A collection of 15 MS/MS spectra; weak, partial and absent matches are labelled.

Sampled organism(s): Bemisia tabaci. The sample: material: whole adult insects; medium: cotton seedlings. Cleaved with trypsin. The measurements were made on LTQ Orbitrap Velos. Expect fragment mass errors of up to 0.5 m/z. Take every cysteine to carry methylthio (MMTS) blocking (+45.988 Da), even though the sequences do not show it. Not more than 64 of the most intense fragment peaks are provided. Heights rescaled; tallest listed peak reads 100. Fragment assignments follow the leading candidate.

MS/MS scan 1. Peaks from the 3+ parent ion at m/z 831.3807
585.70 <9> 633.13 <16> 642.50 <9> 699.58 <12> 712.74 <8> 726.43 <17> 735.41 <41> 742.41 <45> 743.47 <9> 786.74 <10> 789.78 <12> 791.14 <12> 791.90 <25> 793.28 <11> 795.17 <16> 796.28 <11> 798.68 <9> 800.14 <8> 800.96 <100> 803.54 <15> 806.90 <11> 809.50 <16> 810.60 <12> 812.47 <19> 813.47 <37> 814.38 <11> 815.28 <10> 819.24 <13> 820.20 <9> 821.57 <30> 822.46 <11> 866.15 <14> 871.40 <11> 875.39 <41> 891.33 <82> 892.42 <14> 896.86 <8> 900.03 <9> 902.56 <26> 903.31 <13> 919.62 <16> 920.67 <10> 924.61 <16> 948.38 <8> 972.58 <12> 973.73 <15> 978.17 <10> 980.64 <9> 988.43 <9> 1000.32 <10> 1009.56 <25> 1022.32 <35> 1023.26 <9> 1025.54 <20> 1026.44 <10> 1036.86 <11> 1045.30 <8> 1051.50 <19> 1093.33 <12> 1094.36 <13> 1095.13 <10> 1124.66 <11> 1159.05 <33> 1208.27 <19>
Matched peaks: 742.41 y6, 891.33 y7, 1022.32 y8, 1093.33 y9, 896.86 y15(2+), 812.47 b7, 585.70 b10(2+), 642.50 b11(2+), 735.41 b13(2+), 800.96 b14(2+), 875.39 b15(2+), 1159.05 b20(2+), 743.47 y6 iso1, 892.42 y7 iso1, 1023.26 y8 iso1
Match: SHFTPEIQETLDAMCPDELLR as its M+1 isotope
Estimated probability: 99%
Monoisotopic mass: 2490.1229 Da | Order not fixed by the main ion series: S1-E6, Q8-T10, P16-L20

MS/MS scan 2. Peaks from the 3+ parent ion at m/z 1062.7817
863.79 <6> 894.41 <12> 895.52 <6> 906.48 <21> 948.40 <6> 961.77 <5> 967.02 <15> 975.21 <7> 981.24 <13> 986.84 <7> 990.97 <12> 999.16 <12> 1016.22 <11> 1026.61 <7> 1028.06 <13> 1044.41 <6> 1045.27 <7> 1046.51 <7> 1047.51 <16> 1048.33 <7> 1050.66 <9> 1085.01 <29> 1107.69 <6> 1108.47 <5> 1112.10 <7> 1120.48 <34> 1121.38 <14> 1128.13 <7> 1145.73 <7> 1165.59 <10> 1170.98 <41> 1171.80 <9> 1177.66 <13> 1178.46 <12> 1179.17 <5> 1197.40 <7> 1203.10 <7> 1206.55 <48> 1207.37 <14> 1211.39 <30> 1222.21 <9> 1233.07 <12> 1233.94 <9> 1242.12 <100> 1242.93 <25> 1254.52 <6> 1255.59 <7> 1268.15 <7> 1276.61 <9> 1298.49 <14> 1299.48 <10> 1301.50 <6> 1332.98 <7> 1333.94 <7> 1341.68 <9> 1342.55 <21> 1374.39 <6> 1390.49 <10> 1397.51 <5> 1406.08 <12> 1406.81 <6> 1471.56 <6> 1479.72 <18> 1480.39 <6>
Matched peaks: 1301.50 y12, 906.48 y16(2+), 1028.06 y18(2+), 1085.01 y19(2+), 1120.48 y20(2+), 1170.98 y21(2+), 1206.55 y22(2+), 1242.12 y23(2+), 1298.49 y24(2+), 1342.55 y25(2+), 1406.08 y26(2+), 1479.72 y27(2+), 1179.17 b21(2+)
Match: N(deam)IFQSIAATANNEPCCDWVGEDGAGHFVK
Estimated probability: 65%
Other candidates: NIFQSIAATANNEPCCDWVGEDGAGHFVK as its M+1 isotope (prob. 25%)
The 1 Da shift has two readings: isotope or deamidation.

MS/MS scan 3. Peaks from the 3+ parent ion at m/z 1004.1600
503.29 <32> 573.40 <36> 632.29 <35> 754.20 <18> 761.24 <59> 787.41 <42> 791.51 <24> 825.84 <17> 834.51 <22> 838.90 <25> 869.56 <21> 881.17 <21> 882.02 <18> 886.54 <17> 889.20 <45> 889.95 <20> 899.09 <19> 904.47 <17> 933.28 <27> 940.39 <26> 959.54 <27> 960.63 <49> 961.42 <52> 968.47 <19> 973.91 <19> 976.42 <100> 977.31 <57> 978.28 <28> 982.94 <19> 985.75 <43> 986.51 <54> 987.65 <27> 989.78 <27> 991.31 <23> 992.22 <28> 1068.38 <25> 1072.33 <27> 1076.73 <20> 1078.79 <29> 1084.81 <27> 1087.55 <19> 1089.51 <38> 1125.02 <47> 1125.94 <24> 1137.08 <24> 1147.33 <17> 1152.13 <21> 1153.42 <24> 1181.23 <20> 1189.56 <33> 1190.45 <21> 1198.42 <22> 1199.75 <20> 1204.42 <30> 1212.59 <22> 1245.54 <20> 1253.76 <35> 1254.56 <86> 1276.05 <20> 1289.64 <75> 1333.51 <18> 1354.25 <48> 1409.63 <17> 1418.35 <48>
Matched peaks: 503.29 y4, 761.24 y6, 889.20 y7, 976.42 y8, 1089.51 y9, 1204.42 y10, 1333.51 y11, 838.90 b15(2+), 961.42 b17(2+), 1125.02 b20(2+), 1254.56 b22(2+), 1289.64 b23(2+), 1354.25 b24(2+), 1418.35 b25(2+), 632.29 y5 or b6, 1189.56 y20(2+) or b21(2+), 977.31 y8 iso1
Match: LQSFGVKPILDYSVEEDISQEEAEQR as its M+1 isotope
Estimated probability: 95%
Monoisotopic mass: 3008.4615 Da | Order not fixed by the main ion series: L1-E15

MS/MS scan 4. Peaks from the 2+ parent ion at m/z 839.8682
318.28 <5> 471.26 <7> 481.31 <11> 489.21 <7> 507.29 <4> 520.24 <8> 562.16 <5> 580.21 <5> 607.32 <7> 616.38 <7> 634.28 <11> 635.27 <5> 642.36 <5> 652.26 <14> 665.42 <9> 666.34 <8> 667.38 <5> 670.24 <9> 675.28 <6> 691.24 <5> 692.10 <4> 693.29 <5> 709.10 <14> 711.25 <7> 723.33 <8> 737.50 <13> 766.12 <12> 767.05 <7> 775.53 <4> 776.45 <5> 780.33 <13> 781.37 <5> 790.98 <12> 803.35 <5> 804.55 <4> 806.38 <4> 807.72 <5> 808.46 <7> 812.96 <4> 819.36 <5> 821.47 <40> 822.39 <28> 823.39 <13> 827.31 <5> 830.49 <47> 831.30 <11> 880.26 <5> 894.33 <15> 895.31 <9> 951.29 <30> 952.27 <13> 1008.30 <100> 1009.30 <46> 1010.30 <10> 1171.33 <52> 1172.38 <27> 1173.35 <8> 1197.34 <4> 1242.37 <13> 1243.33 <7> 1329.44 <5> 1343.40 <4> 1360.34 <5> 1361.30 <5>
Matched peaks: 318.28 y4, 481.31 y5, 723.33 y8, 780.33 y9, 894.33 y11, 951.29 y12, 1008.30 y13, 1171.33 y14, 1242.37 y15, 1329.44 y16, 665.42 y16(2+), 737.50 y18(2+), 507.29 b6, 670.24 b7, 1197.34 b15, 1360.34 b16, 819.36 y10-H2O, 489.21 b6-H2O, 652.26 b7-H2O, 709.10 b8-H2O, 766.12 b9-H2O, 880.26 b11-H2O, 1343.40 b16-NH3, 830.49 precursor-H2O(2+), 767.05 b9-H2O iso1, 781.37 y9 iso1, 895.31 y11 iso1, 952.27 y12 iso1, 1009.30 y13 iso1, 1172.38 y14 iso1, 1243.33 y15 iso1, 1361.30 b16 iso1
Match: FGGSSAYGGGGGGGQYGGGK as its M+1 isotope
Estimated probability: 99%
Monoisotopic mass: 1676.7179 Da | Order not fixed by the main ion series: F1-G2, G3-S4, G13-Q15, G17-K20

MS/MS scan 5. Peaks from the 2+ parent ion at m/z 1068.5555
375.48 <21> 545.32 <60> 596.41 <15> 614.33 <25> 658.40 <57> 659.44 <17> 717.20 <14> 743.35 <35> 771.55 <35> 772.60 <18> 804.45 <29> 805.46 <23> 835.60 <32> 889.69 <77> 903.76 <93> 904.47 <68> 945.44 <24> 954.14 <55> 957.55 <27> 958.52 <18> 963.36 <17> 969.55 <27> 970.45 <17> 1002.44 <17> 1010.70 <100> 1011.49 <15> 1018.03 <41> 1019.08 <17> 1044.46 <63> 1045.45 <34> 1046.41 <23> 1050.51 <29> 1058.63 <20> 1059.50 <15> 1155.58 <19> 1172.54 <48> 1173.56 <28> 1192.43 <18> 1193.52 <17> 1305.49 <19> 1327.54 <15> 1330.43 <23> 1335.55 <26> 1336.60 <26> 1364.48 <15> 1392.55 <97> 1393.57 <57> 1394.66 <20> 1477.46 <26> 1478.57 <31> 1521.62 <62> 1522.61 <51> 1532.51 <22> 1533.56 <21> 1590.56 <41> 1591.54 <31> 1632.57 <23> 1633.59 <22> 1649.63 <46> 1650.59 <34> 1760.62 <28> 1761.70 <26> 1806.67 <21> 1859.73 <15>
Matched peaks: 545.32 y5, 658.40 y6, 771.55 y7, 957.55 y8, 1044.46 y9, 1172.54 y10, 1335.55 y11, 1392.55 y12, 1521.62 y13, 1649.63 y14, 889.69 y15(2+), 954.14 y16(2+), 1010.70 y17(2+), 614.33 b5, 743.35 b6, 963.36 b8, 1364.48 b11, 1477.46 b12, 1590.56 b13, 1760.62 b15, 1859.73 b16, 1155.58 y10-NH3, 945.44 b8-H2O, 659.44 y6 iso1, 772.60 y7 iso1, 958.52 y8 iso1, 1045.45 y9 iso1, 1173.56 y10 iso1, 1336.60 y11 iso1, 1393.57 y12 iso1, 1522.61 y13 iso1, 1591.54 b13 iso1, 1650.59 y14 iso1, 1761.70 b15 iso1
Match: DIEKQEGYQSWIIGIVEK as its M+1 isotope
Estimated probability: 99%
Monoisotopic mass: 2134.0946 Da | Order not fixed by the main ion series: G14-I15, E17-K18

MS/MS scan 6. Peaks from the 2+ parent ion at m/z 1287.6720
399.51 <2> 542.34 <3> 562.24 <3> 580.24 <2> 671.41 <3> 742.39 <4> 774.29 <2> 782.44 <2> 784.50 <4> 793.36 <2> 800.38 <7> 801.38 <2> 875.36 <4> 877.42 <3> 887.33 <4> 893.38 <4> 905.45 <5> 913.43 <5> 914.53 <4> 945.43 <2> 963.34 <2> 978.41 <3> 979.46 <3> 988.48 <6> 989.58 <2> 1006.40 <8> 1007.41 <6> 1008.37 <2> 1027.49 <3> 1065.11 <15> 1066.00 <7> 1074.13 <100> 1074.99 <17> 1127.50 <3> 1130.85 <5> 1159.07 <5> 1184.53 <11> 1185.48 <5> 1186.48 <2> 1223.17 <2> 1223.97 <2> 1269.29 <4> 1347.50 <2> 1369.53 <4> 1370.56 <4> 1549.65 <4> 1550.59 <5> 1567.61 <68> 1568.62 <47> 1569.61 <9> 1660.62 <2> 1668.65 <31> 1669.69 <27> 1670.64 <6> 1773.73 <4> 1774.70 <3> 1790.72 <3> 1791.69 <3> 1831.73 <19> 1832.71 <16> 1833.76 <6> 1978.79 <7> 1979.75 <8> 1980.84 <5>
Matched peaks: 542.34 y6, 671.41 y7, 800.38 y8, 913.43 y9, 1127.50 y11, 1184.53 y12, 1369.53 y14, 1567.61 y16, 784.50 y16(2+), 1668.65 y17, 1831.73 y18, 1978.79 y19, 1074.13 y21(2+), 1159.07 y23(2+), 1223.17 y25(2+), 742.39 b9, 905.45 b10, 1006.40 b11, 1660.62 b18, 1773.73 b19, 782.44 y8-H2O, 1549.65 y16-H2O, 1065.11 y21-H2O(2+), 887.33 b10-H2O, 988.48 b11-H2O, 877.42 a10, 978.41 a11, 801.38 y8 iso1, 989.58 b11-H2O iso1, 1007.41 b11 iso1, 1185.48 y12 iso1, 1370.56 y14 iso1, 1568.62 y16 iso1, 1669.69 y17 iso1, 1774.70 b19 iso1, 1832.71 y18 iso1, 1979.75 y19 iso1
Match: AGGAGIPAFYTPTGQGTLIEEGGAPIK as its M+1 isotope
Estimated probability: 99%
Monoisotopic mass: 2572.3173 Da | Order not fixed by the main ion series: A1-G2, G3-A4, G5-I6, P7-A8, P12-T13, G14-Q15, T17-L18, G22-K27

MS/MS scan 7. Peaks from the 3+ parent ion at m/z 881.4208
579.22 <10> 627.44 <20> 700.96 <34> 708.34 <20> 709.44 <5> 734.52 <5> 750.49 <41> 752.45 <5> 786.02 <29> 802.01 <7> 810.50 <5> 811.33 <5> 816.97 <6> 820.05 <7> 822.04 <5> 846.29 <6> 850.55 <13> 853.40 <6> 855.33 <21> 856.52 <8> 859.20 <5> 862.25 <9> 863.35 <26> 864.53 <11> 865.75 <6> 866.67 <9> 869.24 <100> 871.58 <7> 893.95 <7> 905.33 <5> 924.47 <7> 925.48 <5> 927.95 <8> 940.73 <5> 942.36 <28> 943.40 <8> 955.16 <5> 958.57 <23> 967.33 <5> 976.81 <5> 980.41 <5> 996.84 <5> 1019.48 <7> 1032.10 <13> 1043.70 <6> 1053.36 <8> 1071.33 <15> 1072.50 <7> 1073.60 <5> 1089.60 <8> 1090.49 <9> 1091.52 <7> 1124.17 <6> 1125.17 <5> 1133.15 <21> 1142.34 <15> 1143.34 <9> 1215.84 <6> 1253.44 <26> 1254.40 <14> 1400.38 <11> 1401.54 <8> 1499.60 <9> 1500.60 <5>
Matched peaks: 579.22 y5, 708.34 y6, 855.33 y7, 942.36 y8, 1071.33 y9, 1142.34 y10, 752.45 b6, 1090.49 b9, 1253.44 b10, 627.44 b10(2+), 1400.38 b11, 700.96 b11(2+), 1499.60 b12, 750.49 b12(2+), 786.02 b13(2+), 850.55 b14(2+), 893.95 b15(2+), 1032.10 b17(2+), 1089.60 b18(2+), 1133.15 b19(2+), 1053.36 y9-H2O, 862.25 b7-H2O, 863.35 b7-NH3, 958.57 b16-H2O(2+), 709.44 y6 iso1, 856.52 y7 iso1, 864.53 b7-NH3 iso1, 943.40 y8 iso1, 1091.52 b9 iso1, 1143.34 y10 iso1, 1254.40 b10 iso1, 1401.54 b11 iso1, 1500.60 b12 iso1
Match: YPITNYQPLYFVAESFEDSTEK as its M+1 isotope
Estimated probability: 90%
Monoisotopic mass: 2640.2272 Da | Order not fixed by the main ion series: Y1-Y6, Q7-L9, T20-K22

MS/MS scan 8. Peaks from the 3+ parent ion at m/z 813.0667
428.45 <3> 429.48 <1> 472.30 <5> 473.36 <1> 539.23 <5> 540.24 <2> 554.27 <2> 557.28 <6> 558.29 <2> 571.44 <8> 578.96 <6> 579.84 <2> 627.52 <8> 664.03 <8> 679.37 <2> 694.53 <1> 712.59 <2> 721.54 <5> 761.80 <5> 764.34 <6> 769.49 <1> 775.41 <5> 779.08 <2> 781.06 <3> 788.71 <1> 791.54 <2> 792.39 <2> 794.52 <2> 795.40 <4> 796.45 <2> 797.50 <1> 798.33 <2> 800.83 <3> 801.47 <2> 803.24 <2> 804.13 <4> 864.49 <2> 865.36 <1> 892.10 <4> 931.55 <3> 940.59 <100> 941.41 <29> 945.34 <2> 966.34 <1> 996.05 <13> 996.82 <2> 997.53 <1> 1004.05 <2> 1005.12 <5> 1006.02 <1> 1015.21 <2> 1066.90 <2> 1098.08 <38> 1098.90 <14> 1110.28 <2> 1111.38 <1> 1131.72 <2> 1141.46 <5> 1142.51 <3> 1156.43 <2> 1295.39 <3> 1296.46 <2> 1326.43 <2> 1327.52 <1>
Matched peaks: 679.37 y5, 1141.46 y9, 571.44 y9(2+), 664.03 y12(2+), 721.54 y13(2+), 779.08 y14(2+), 892.10 y16(2+), 940.59 y17(2+), 1005.12 y18(2+), 1098.08 y19(2+), 557.28 b4, 1110.28 b9, 1295.39 b12, 996.05 y18-H2O(2+), 539.23 b4-H2O, 540.24 b4-H2O iso1, 558.29 b4 iso1, 1111.38 b9 iso1, 1142.51 y9 iso1, 1296.46 b12 iso1
Match: LKWEPPEDDGGAPVEHYIVER as its M+1 isotope
Estimated probability: 99%
Monoisotopic mass: 2435.1757 Da | Order not fixed by the main ion series: L1-K2, P6-E7, G10-A12, P13-H16, Y17-R21

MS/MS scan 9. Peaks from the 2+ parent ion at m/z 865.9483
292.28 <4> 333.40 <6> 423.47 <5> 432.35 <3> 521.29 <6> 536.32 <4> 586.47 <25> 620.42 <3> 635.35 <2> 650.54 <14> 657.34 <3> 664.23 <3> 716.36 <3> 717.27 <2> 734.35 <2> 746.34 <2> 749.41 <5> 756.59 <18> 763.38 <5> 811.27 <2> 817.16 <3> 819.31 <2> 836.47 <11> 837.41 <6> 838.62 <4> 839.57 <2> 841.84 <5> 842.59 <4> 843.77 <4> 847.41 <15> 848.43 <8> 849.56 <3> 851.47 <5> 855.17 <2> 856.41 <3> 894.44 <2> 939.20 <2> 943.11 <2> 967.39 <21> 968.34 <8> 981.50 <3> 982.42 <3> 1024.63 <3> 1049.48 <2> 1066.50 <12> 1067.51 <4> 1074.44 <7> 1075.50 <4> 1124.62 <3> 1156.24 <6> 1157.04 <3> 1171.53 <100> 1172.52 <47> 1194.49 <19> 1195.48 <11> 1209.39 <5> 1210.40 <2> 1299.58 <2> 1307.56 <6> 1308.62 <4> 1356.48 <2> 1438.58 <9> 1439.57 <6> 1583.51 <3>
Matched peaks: 521.29 y4, 620.42 y5, 749.41 y6, 836.47 y7, 967.39 y8, 1066.50 y9, 1194.49 y10, 1307.56 y11, 1438.58 y12, 292.28 b2, 536.32 b4, 664.23 b5, 763.38 b6, 894.44 b7, 981.50 b8, 1209.39 b10, 1356.48 b11, 1583.51 b13, 819.31 y7-NH3, 1049.48 y9-NH3, 746.34 b6-NH3, 856.41 precursor-H2O(2+), 837.41 y7 iso1, 968.34 y8 iso1, 1067.51 y9 iso1, 1195.48 y10 iso1, 1210.40 b10 iso1, 1308.62 y11 iso1, 1439.57 y12 iso1
Match: YQMIQVMSEVFNLK as its M+1 isotope
Estimated probability: 90%
Monoisotopic mass: 1728.8579 Da | Order not fixed by the main ion series: Y1-Q2, N12-L13

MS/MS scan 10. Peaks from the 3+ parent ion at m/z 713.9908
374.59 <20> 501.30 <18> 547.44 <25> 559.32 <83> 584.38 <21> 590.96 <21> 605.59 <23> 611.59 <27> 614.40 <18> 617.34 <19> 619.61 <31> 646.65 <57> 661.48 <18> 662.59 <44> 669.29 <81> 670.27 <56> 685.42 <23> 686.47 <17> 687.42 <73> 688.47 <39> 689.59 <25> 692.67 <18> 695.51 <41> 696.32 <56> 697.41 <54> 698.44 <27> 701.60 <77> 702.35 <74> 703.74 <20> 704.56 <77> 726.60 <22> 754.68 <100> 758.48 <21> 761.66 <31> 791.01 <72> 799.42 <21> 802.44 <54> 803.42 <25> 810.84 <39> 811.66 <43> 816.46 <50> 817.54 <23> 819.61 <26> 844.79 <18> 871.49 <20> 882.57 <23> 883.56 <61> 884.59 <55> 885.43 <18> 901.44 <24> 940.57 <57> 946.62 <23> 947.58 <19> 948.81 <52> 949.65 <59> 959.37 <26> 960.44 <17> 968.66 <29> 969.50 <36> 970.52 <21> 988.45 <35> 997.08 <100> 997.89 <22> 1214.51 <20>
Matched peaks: 559.32 y5, 687.42 y6, 816.46 y7, 547.44 y9(2+), 590.96 y10(2+), 584.38 b5, 959.37 b8, 662.59 b11(2+), 791.01 b13(2+), 819.61 b14(2+), 883.56 b15(2+), 940.57 b16(2+), 997.08 b17(2+), 799.42 y7-NH3, 688.47 y6 iso1, 817.54 y7 iso1, 960.44 b8 iso1
Match: EHGLFMPFSCQEQGQNLK as its M+1 isotope
Estimated probability: 99%
Monoisotopic mass: 2137.9384 Da | Order not fixed by the main ion series: E1-F5, M6-F8, C10-Q11

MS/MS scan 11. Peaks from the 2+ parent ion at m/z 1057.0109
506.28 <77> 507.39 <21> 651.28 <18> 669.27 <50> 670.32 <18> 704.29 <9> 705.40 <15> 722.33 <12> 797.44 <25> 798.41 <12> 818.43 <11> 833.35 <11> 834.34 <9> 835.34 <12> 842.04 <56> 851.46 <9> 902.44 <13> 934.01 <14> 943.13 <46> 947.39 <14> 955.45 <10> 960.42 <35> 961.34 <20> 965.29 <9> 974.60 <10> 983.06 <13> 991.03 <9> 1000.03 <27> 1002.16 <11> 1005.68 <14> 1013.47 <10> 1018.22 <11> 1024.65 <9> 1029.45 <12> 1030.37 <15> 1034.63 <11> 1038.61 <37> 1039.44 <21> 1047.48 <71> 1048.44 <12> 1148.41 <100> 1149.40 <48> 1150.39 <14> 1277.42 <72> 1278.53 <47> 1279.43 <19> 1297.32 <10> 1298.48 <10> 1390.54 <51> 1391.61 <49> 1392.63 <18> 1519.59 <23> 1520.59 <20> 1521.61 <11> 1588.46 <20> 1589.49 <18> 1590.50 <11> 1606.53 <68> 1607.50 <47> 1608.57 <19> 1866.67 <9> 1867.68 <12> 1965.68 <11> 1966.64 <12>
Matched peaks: 506.28 y4, 669.27 y5, 797.44 y6, 960.42 y7, 1148.41 y9, 1277.42 y10, 1390.54 y11, 1519.59 y12, 842.04 y13(2+), 943.13 y15(2+), 1000.03 y16(2+), 835.34 b7, 1606.53 b13, 1866.67 b15, 1965.68 b16, 651.28 y5-H2O, 1029.45 y8-H2O, 1030.37 y8-NH3, 1867.68 y15-NH3, 991.03 y16-H2O(2+), 704.29 b6-H2O, 818.43 b7-NH3, 947.39 b8-NH3, 1297.32 b11-H2O, 1298.48 b11-NH3, 1588.46 b13-H2O, 722.33 b6 or b12(2+), 934.01 b15(2+) or y15-H2O(2+), 507.39 y4 iso1, 670.32 y5 iso1, 798.41 y6 iso1, 961.34 y7 iso1, 1149.40 y9 iso1, 1278.53 y10 iso1, 1391.61 y11 iso1, 1520.59 y12 iso1, 1589.49 b13-H2O iso1, 1607.50 b13 iso1, 1966.64 b16 iso1
Match: INSDYELETSYKYPYVK as its M+1 isotope
Estimated probability: 98%
Monoisotopic mass: 2111.0099 Da | Order not fixed by the main ion series: S3-D4, T9-S10, P14-Y15

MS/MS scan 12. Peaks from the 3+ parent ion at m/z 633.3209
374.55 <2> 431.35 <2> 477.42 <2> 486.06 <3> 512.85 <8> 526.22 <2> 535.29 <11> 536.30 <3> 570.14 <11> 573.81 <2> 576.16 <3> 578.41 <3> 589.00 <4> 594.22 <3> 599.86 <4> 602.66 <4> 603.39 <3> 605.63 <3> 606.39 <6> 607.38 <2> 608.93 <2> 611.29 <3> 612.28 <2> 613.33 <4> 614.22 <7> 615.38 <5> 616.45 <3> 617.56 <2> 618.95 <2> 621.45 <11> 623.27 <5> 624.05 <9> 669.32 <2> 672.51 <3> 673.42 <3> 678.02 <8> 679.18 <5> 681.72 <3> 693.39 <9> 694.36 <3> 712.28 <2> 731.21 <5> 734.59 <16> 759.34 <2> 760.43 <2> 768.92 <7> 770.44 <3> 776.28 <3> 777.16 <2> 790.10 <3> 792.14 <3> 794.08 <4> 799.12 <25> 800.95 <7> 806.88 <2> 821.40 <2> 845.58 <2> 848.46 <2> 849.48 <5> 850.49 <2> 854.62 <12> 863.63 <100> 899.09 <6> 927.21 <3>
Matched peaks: 678.02 y12(2+), 734.59 y13(2+), 799.12 y14(2+), 863.63 y15(2+), 673.42 b6, 693.39 y6-H2O, 854.62 y15-H2O(2+), 570.14 y15-H2O(3+)
Match: TAEELQ(deam)AAEDKVNHLTK
Estimated probability: 50%
Other candidates: TAEELQAAEDKVN(deam)HLTK (prob. 30%)
Localization is not certain.

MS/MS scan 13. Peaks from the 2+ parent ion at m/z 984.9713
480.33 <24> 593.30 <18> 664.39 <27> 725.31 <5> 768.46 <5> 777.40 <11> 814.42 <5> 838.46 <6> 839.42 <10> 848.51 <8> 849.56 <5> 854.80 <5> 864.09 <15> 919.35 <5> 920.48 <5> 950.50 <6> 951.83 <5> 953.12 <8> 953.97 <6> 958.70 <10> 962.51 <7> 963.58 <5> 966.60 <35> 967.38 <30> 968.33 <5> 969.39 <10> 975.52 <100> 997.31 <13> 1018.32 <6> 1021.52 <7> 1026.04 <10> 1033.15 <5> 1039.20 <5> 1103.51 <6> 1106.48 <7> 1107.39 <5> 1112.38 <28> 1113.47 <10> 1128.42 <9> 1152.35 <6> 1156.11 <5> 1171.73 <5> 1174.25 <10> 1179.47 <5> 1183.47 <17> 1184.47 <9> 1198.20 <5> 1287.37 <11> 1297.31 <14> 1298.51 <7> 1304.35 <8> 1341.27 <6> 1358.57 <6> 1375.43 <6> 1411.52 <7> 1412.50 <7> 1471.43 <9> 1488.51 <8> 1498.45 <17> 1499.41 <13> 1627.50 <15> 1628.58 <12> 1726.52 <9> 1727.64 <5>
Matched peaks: 480.33 y4, 593.30 y5, 664.39 y6, 777.40 y7, 848.51 y8, 997.31 y9, 1112.38 y10, 1183.47 y11, 1297.31 y12, 1411.52 y13, 1498.45 y14, 1627.50 y15, 814.42 y15(2+), 1726.52 y16, 864.09 y16(2+), 1304.35 b12, 1375.43 b13, 1488.51 b14, 838.46 b8-H2O, 839.42 b8-NH3, 1174.25 b11-NH3, 1287.37 b12-NH3, 1358.57 b13-NH3, 1471.43 b14-NH3, 975.52 precursor-H2O(2+), 849.56 y8 iso1, 1113.47 y10 iso1, 1184.47 y11 iso1, 1298.51 y12 iso1, 1412.50 y13 iso1, 1499.41 y14 iso1, 1628.58 y15 iso1, 1727.64 y16 iso1
Match: QIVESNNADCALALGFEK as its M+1 isotope
Estimated probability: 99%
Monoisotopic mass: 1966.9128 Da | Order not fixed by the main ion series: Q1-I2, G15-K18

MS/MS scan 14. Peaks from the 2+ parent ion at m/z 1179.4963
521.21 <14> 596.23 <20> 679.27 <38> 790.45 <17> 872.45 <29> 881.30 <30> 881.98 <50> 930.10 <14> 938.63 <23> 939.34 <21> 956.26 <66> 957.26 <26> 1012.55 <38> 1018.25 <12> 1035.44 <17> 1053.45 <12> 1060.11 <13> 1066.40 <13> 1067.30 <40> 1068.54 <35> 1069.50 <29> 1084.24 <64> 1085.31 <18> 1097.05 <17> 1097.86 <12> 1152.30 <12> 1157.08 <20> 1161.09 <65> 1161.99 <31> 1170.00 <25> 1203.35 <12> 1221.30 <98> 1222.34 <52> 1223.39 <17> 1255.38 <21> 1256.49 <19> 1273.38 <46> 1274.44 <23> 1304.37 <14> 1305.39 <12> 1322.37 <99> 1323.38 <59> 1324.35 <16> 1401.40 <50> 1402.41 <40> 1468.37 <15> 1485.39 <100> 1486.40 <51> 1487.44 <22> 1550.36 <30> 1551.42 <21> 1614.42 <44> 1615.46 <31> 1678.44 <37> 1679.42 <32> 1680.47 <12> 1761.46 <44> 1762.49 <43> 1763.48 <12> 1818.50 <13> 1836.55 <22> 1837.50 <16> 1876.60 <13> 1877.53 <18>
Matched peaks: 521.21 y5, 679.27 y7, 956.26 y9, 1084.24 y10, 1221.30 y11, 1322.37 y12, 1485.39 y13, 1614.42 y14, 1761.46 y15, 881.30 y15(2+), 1876.60 y16, 938.63 y16(2+), 1012.55 y17(2+), 596.23 b5, 1035.44 b8, 1273.38 b10, 1401.40 b11, 1550.36 b12, 1678.44 b13, 1836.55 b15, 1203.35 y11-H2O, 1304.37 y12-H2O, 1468.37 y13-NH3, 1255.38 b10-H2O, 1818.50 b15-H2O, 1170.00 precursor-H2O(2+), 957.26 y9 iso1, 1085.31 y10 iso1, 1222.34 y11 iso1, 1256.49 b10-H2O iso1, 1274.44 b10 iso1, 1305.39 y12-H2O iso1, 1323.38 y12 iso1, 1402.41 b11 iso1, 1486.40 y13 iso1, 1551.42 b12 iso1, 1615.46 y14 iso1, 1679.42 b13 iso1, 1762.49 y15 iso1, 1837.50 b15 iso1, 1877.53 y16 iso1
Match: YGLFDFEYTHQCQGTSEASK as its M+1 isotope
Estimated probability: 98%
Monoisotopic mass: 2355.9776 Da | Order not fixed by the main ion series: Y1-L3, G14-T15, S16-K20

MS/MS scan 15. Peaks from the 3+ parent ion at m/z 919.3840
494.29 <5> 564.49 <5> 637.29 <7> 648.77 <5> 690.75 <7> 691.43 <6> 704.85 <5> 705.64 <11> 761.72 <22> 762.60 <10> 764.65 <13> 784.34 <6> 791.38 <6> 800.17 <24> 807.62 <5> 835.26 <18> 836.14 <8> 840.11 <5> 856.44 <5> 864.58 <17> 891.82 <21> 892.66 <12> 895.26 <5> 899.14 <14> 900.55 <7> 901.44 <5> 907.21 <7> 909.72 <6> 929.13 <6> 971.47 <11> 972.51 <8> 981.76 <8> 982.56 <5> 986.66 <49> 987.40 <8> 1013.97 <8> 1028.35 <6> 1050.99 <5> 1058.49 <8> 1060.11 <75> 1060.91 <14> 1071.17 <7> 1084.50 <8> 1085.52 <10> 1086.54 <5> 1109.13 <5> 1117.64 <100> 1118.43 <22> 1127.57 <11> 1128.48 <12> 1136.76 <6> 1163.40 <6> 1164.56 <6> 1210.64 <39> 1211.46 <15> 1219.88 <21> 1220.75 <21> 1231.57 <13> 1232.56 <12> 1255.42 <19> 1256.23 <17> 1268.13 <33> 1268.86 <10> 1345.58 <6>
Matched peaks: 690.75 y12(2+), 764.65 y13(2+), 800.17 y14(2+), 929.13 y16(2+), 986.66 y17(2+), 1060.11 y18(2+), 1117.64 y19(2+), 1210.64 y20(2+), 1268.13 y21(2+), 637.29 b5, 784.34 b6, 899.14 b7, 1028.35 b8, 1050.99 y18-H2O(2+), 864.58 y7 or y15(2+)
Match: ACDWDFDEEAFSNVSEEGKDFIR as its M+1 isotope
Estimated probability: 99%
Monoisotopic mass: 2754.1214 Da | Order not fixed by the main ion series: A1-C2, S12-R23